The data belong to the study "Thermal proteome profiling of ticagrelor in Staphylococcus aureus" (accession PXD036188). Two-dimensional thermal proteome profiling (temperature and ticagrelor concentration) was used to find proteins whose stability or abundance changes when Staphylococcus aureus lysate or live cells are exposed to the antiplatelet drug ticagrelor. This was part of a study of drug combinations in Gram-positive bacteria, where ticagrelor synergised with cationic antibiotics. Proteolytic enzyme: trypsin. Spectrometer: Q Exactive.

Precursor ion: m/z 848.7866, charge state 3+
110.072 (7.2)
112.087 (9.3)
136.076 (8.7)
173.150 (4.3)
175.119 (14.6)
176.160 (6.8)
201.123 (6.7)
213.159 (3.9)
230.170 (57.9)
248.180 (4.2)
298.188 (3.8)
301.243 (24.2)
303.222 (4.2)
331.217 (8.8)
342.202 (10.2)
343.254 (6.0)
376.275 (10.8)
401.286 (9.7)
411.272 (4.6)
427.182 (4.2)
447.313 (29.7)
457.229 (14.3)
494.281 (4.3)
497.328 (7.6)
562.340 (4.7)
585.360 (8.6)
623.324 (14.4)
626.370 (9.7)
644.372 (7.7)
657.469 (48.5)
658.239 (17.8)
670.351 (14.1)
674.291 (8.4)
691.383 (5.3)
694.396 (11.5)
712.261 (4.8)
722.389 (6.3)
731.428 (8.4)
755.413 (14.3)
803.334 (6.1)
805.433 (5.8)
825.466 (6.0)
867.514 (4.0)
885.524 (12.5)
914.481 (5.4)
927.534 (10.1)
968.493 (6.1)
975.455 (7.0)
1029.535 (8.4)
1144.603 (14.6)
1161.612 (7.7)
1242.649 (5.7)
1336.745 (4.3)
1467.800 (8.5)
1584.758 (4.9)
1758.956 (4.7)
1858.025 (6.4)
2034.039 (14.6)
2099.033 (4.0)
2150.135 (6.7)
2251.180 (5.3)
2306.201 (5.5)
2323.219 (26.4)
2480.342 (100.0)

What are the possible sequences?
1. [TMT6plex]-TYEVM[Oxidation]YIVRPNIEEDAK[TMT6plex]: confident, 99%

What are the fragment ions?
376.275 is y1, 447.313 is y2, 562.340 is y3, 691.383 is y4, 1144.603 is y8, 331.217 is b1, 494.281 is b2, 623.324 is b3, 722.389 is b4, 1029.535 is y7-H2O, 1758.956 is y13-CH4SO, 1858.025 is y14-CH4SO, 2034.039 is y15-NH3, 2150.135 is y16-CH4SO, 805.433 is b5-CH4SO, 968.493 is b6-CH4SO, 1336.745 is b9-CH4SO, 303.222 is a1, 694.396 is a4, 112.087 is R-NH3 immonium, 136.076 is Y immonium, 230.170 is cleaved tag